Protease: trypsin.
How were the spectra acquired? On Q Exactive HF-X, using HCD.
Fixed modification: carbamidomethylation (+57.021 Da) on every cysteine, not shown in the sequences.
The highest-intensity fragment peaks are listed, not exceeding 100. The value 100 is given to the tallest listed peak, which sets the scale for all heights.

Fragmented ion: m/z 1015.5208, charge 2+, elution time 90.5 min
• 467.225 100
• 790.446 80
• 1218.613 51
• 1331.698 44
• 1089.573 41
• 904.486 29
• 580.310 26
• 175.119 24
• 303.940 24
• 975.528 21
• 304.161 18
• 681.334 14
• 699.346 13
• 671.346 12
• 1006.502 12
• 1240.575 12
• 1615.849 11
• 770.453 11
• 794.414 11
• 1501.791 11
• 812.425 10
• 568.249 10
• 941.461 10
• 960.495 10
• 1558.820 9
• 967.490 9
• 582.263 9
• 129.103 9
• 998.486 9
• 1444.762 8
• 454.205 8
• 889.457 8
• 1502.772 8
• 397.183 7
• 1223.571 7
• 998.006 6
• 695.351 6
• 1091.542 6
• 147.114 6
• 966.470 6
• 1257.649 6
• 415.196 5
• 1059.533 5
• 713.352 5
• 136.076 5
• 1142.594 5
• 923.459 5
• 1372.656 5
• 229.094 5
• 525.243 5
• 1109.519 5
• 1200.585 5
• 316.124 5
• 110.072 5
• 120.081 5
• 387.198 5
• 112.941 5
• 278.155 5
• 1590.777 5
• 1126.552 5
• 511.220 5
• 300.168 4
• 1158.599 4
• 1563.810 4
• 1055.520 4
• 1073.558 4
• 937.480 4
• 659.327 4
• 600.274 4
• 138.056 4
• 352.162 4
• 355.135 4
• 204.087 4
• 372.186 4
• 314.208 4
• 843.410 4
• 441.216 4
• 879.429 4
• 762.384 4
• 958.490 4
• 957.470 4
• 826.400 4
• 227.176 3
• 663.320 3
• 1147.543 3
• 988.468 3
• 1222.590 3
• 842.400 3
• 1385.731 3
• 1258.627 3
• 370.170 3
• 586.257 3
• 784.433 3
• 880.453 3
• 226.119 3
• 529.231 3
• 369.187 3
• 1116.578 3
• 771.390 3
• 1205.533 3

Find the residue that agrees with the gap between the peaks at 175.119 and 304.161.
Delta = 129.042; match: glutamate (E) (residue mass 129.043).

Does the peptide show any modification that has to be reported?
No.

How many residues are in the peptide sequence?
21 residues in total.

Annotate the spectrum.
{"a2": 129.10, "immonium Y": 136.08, "y1": 175.12, "LL internal": 227.18, "GGGG internal": 229.09, "y2": 304.16, "a6": 387.20, "b6-H2O": 397.18, "b6": 415.20, "b7-H2O": 454.21, "y3": 467.23, "b8-H2O": 511.22, "b8": 529.23, "b9-H2O": 568.25, "y4": 580.31, "b9": 586.26, "a10": 671.35, "b10-H2O": 681.33, "b10": 699.35, "y14-NH3++": 771.39, "a11": 784.43, "y6": 790.45, "b11-H2O": 794.41, "b11": 812.43, "y17++": 880.45, "y7": 904.49, "b12-H2O": 923.46, "y19++": 937.48, "b12": 941.46, "y20-NH3++": 957.47, "y8-NH3": 958.49, "y8": 975.53, "precursor-H2O++": 1006.50, "b13": 1055.52, "y9": 1089.57, "b14-NH3": 1109.52, "b14": 1126.55, "y10-H2O": 1200.59, "y10": 1218.61, "b15-H2O": 1222.59, "b15-NH3": 1223.57, "b15": 1240.58, "y11": 1331.70, "y12": 1444.76, "y13": 1501.79, "y14": 1558.82, "b18": 1563.81, "y15": 1615.85}

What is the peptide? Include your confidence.
VGGGGSGGGLLENANPLIYER - 0.99